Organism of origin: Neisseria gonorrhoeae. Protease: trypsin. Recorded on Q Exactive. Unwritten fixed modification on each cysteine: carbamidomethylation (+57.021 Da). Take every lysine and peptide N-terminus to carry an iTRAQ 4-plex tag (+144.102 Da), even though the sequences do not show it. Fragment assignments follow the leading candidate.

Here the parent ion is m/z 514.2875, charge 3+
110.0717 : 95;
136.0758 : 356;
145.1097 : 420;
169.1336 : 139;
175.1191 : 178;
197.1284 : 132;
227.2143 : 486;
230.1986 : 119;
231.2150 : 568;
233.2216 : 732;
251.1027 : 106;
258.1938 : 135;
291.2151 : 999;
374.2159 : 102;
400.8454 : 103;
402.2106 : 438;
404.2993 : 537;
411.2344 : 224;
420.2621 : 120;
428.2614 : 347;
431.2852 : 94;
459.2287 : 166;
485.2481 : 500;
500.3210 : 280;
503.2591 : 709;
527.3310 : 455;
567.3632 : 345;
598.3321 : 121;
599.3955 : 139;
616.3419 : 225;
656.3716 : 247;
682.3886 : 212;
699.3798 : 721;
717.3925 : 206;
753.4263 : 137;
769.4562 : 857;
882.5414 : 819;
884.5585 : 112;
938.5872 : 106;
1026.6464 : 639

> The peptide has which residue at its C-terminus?
Lysine, written K.

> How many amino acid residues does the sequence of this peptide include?
12 residues long.

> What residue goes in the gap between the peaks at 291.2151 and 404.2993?
It works out to 113.0842, which fits leucine or isoleucine (L/I) (residue mass 113.0841).

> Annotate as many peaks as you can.
291.2151: y1, 404.2993: y2, 567.3632: y3, 682.3886: y4, 753.4263: y5, 402.2106: b3, 503.2591: b4, 616.3419: b5, 717.3925: b6, 485.2481: b4-H2O, 598.3321: b5-H2O, 699.3798: b6-H2O, 374.2159: a3, 136.0758: immonium Y, 145.1097: whole tag

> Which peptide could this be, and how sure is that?
1. AGETITAADYIK, 0.99
Likely co-fragmented peptide: ILEVPVGR/2 at m/z 513.83, with 175.1191: y1, 428.2614: y4, 500.3210: b3, 527.3310: y5, 656.3716: y6, 769.4562: y7